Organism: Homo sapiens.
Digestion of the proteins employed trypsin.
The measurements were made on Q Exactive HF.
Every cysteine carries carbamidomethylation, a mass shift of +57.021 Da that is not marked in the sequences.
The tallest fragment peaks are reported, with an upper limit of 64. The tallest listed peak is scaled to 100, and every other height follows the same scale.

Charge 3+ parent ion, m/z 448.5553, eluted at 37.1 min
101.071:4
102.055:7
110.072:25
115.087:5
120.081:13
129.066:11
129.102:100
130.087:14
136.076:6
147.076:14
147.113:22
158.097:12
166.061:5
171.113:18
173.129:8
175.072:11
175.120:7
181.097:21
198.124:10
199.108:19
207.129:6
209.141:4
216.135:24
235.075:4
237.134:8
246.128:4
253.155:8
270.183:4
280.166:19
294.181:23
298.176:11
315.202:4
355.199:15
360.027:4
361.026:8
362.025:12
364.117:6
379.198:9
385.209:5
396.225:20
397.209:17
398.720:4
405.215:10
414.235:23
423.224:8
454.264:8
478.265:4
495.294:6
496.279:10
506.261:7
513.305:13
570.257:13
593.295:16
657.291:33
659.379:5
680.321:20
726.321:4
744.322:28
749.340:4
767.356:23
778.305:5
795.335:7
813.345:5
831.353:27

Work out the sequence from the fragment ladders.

Precursor at m/z 448.5553 and 3+, hence neutral mass 1342.644 Da.

y ions: C-terminus first, starting mass water plus a proton (19.018):
y1 147.113: +128.095 = K
y2 294.181: +147.068 = F
y3 423.224: +129.043 = E
y4 570.257: +147.033 = M(+15.99)
y5 657.291: +87.034 = S
y6 744.322: +87.031 = S
y7 831.353: +87.031 = S
Gap from the last y ion to MH+: 512.30 = an unresolved gap

b series, N-terminal residue first, counted from a proton (1.007):
b2 216.135: +215.128 = maybe K + S; order not shown
b4 414.235: +198.100 = maybe P + T; order not shown
b5 513.305: +99.070 = V

Reading, N- to C-terminus: <gap 215.128><gap 198.100>VSSSM[Oxidation]EFK (unresolved stretches are given as masses).

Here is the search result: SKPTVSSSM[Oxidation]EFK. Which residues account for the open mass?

SK accounts for the 215.128 gap (calc. 215.127).
PT accounts for the 198.100 gap (calc. 198.100).
Its calculated mass is 1342.644 Da, and the precursor gives 1342.644.

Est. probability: 99%
Ions assigned:
129.102	y1-18
657.291	y5
744.322	y6
831.353	y7
216.135	b2
294.181	y2
767.356	y7-64
414.235	b4
147.113	y1
680.321	y6-64
396.225	b4-18
280.166	internal PTV-18
199.108	b2-17
397.209	b4-17
593.295	y5-64
147.076	internal SS-28
130.087	y1-17
570.257	y4
513.305	b5
120.081	immonium F
298.176	internal PTV
175.072	internal SS
496.279	b5-17
405.215	y3-18
198.124	b2-18
423.224	y3
102.055	immonium E
506.261	y4-64
495.294	b5-18
364.117	internal SM[Oxidation]E
385.209	internal PTVS
813.345	y7-18
235.075	internal SM[Oxidation]
726.321	y6-18